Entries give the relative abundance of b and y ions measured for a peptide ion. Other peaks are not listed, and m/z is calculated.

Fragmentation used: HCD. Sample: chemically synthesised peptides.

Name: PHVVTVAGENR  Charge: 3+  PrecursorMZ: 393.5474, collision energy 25
175.119(105) = y1
235.119(205) = b2
273.635(143) = y5²⁺
289.162(154) = y2
323.169(25) = y6²⁺
334.187(106) = b3
418.204(129) = y3
433.256(131) = b4
475.226(999) = y4
534.303(357) = b5
546.263(940) = y5
633.372(179) = b6
645.331(42) = y6

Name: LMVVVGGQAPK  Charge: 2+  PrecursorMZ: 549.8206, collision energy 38
147.113(128) = y1
244.166(625) = y2
245.132(999) = b2
315.203(235) = y3
344.200(319) = b3
443.261(39) = y4
443.269(39) = b4
500.283(103) = y5
557.304(505) = y6
656.373(612) = y7
656.380(612) = b7
755.441(403) = y8
854.509(264) = y9
985.550(30) = y10

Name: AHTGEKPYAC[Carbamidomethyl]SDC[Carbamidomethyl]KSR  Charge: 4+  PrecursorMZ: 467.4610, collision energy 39
175.119(347) = y1
209.103(999) = b2
262.151(385) = y2
275.642(581) = y4²⁺
310.151(227) = b3
333.155(122) = y5²⁺
382.827(113) = y9³⁺
390.246(353) = y3
456.687(140) = y7²⁺
492.205(257) = y8²⁺
550.277(660) = y4
573.737(134) = y9²⁺
665.304(225) = y5
752.336(299) = y6
912.366(286) = y7
983.403(231) = y8

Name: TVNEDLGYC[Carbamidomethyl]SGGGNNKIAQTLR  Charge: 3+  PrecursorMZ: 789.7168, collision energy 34
175.119(999) = y1
201.123(907) = b2
288.203(185) = y2
315.166(257) = b3
389.251(281) = y3
517.309(236) = y4
588.346(988) = y5
614.841(249) = y12²⁺
658.357(188) = y13²⁺
701.430(495) = y6
738.373(528) = y14²⁺
819.904(280) = y15²⁺
848.415(769) = y16²⁺
904.957(205) = y17²⁺
962.471(297) = y18²⁺
1114.633(214) = y10
1171.654(275) = y11
1228.676(275) = y12
1315.708(496) = y13
1475.738(375) = y14

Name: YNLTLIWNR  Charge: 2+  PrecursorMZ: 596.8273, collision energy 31
175.119(115) = y1
278.114(999) = b2
289.162(94) = y2
351.208(5) = y5²⁺
391.198(126) = b3
475.241(490) = y3
492.245(51) = b4
588.325(637) = y4
605.329(26) = b5
701.409(677) = y5
718.413(7) = b6
802.457(899) = y6
915.541(586) = y7
1029.584(135) = y8

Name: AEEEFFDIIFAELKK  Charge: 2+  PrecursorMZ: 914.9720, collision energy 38
147.113(86) = y1
201.087(999) = b2
275.208(224) = y2
330.130(343) = b3
388.292(210) = y3
459.172(181) = b4
481.308(5) = y8²⁺
517.334(151) = y4
588.372(193) = y5
606.241(41) = b5
612.355(4) = y10²⁺
735.440(288) = y6
753.309(14) = b6
848.524(196) = y7
868.336(17) = b7
961.608(118) = y8
981.420(8) = b8
1076.635(158) = y9
1223.703(154) = y10
1370.772(70) = y11
1499.814(29) = y12
1628.857(7) = y13

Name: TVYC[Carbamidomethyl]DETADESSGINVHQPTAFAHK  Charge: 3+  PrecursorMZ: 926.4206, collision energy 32
147.113(178) = y1
201.123(753) = b2
284.172(294) = y2
355.209(87) = y3
364.187(89) = b3
502.277(113) = y4
573.314(113) = y5
625.325(225) = y11²⁺
710.378(86) = y13²⁺
771.415(999) = y7
797.410(298) = y15²⁺
861.932(164) = y16²⁺
899.473(168) = y8
919.445(305) = y17²⁺
954.964(364) = y18²⁺
1005.487(392) = y19²⁺
1036.532(384) = y9
1070.009(197) = y20²⁺
1127.522(391) = y21²⁺
1207.537(218) = y22²⁺
1249.644(212) = y11
1289.069(176) = y23²⁺
1419.749(79) = y13
1593.813(133) = y15